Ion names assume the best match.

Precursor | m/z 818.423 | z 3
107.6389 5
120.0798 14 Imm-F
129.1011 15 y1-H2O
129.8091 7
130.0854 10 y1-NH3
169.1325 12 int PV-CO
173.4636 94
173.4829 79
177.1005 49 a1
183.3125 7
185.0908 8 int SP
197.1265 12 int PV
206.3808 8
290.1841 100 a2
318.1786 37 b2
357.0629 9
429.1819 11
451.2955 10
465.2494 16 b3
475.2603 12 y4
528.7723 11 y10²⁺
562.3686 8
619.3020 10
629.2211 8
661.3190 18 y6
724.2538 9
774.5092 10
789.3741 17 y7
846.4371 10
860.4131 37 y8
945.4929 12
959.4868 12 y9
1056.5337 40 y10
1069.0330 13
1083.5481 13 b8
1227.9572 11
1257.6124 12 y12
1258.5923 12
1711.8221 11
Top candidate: (cam)-FLFLDKDFINSPVAQADWAAK - 0.70

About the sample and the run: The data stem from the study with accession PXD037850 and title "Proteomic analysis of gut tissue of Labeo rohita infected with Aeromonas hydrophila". Sample species: Labeo rohita. Digested with trypsin. Acquisition: HCD on Orbitrap Fusion.